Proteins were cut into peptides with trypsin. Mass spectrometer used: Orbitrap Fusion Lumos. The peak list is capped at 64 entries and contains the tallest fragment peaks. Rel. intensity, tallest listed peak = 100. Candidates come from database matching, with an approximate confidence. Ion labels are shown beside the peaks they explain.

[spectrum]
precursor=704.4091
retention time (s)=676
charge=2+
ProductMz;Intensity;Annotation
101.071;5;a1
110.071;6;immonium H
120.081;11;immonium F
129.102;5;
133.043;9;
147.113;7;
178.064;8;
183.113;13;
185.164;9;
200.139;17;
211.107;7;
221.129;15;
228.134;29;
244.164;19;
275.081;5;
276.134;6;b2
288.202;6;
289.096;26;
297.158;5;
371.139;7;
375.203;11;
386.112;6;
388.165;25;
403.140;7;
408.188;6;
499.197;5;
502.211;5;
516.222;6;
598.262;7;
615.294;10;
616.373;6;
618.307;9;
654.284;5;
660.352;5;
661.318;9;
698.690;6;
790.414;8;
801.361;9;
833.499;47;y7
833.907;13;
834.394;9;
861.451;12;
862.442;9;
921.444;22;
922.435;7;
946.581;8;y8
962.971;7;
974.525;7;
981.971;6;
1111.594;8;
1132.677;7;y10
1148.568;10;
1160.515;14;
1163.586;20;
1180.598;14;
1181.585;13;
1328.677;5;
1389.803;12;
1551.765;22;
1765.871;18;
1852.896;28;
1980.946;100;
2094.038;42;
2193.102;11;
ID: QFSVLPPHILTR (highly likely, 90%)
PTMs: none; Molecular formula: C66H106N18O16; Precursor error: +0.2 ppm; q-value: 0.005; Measured neutral mass: 1406.804 Da